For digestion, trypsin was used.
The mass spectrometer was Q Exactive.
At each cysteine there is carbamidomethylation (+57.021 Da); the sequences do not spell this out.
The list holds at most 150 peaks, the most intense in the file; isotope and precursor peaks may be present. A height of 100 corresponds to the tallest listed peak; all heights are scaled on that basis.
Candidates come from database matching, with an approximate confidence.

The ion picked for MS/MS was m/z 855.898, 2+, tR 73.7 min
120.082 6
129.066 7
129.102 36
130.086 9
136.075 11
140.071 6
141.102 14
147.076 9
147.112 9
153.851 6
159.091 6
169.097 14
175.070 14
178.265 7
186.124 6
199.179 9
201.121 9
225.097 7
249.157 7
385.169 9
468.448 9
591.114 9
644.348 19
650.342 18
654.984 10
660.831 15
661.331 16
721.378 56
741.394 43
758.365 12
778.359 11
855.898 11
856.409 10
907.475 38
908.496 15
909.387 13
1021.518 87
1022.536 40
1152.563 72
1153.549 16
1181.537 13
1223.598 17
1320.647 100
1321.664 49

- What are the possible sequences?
  SSTDPAMNSVASSLSTR
Estimated confidence: 99%

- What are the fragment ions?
  141.102 -> internal-PA-28; 147.076 -> a2; 169.097 -> internal-PA; 175.070 -> b2; 201.121 -> internal-SL; 385.169 -> internal-TDPA; 650.342 -> y6; 660.831 -> y13^2; 661.331 -> y13^2 13C; 721.378 -> y7; 855.898 -> precursor^2; 907.475 -> y9; 1021.518 -> y10; 1152.563 -> y11; 1223.598 -> y12; 1320.647 -> y13